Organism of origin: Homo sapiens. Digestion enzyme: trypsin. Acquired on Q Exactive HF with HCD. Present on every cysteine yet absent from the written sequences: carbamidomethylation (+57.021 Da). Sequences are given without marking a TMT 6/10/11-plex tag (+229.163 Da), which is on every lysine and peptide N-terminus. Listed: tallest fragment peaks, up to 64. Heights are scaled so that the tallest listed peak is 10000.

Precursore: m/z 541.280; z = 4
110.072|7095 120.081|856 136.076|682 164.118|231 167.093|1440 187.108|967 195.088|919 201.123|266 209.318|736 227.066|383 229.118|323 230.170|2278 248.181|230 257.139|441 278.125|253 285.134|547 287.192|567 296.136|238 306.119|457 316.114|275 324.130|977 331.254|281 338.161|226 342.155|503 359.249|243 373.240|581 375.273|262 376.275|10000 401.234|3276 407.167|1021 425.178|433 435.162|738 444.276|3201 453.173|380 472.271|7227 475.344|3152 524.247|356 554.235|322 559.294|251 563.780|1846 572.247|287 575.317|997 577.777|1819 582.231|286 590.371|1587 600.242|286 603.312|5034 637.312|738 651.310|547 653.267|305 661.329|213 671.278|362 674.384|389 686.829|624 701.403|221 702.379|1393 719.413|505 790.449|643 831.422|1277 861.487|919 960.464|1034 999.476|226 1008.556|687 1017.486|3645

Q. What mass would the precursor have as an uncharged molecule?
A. (m/z − 1.00728) × 4 = 2161.091 Da.

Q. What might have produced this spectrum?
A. GNAMVEEGHFAAEDVK - very strong, 99%

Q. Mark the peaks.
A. imm H 110.07; imm F 120.08; int(GH-CO) 167.09; int(GH) 195.09; int(VE-CO) 201.12; int(VE) 229.12; cleaved tag 230.17; int(HF-CO) 257.14; int(HF) 285.13; b1 287.19; int(EGH-H2O) 306.12; int(EEG) 316.11; int(EGH) 324.13; int(GHF) 342.16; y1-NH3 359.25; a2 373.24; y1 376.28; b2 401.23; a3 444.28; int(EEGH) 453.17; b3 472.27; y2 475.34; a4 575.32; b9^2 577.78; y3 590.37; b4 603.31; b10^2 651.31; a5 674.38; b11^2 686.83; y4-H2O 701.40; b5 702.38; y4 719.41; y5 790.45; b6 831.42; y6 861.49; b7 960.46; b8-H2O 999.48; y7 1008.56; b8 1017.49

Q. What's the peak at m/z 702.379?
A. The peak at m/z 702.379 belongs to b5, i.e. the first 5 residues (GNAMV), charge 1+.